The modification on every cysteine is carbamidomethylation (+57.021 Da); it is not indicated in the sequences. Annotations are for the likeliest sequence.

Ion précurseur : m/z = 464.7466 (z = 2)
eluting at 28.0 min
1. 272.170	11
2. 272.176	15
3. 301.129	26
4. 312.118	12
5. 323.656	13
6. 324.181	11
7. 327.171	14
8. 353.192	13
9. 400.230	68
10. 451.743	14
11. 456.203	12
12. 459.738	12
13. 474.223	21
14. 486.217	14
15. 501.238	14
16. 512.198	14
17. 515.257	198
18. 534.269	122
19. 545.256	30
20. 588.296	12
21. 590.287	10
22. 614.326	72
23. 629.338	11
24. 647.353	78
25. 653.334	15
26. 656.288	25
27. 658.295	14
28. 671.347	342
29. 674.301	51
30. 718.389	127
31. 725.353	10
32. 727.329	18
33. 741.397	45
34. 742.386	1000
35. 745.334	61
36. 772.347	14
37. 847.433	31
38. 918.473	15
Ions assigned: 272.170 is y(2) | 327.171 is y(6)-H2O++ | 400.230 is y(3) | 515.257 is y(4) | 614.326 is y(5) | 653.334 is y(6)-H2O | 671.347 is y(6) | 725.353 is y(7)-NH3 | 742.386 is y(7)
Putative IDs:
  SVAGVDQPR, probability 99%
Modifications: none
Calculated mass: 927.4774 Da
Precursor error: +1.3 ppm
Intensity explained: 67%
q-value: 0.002
From protein: Minor capsid protein (A0A6M4B9U3)
Residues: 118-126
Precursor neutral mass: 927.479 Da
Residues the ladder does not order: S1-V2, P8-R9

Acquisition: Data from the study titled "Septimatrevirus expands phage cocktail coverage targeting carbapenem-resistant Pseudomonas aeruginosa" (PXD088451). Septimatrevirus and Pbunavirus phages were isolated and characterized for host range against carbapenem-resistant Pseudomonas aeruginosa, cytotoxicity and cocktail stability. Proteomics was used to characterize a purified phage preparation (virion proteins); a single run is deposited. Digestion was done with trypsin. The experiment used timsTOF HT as its mass spectrometer.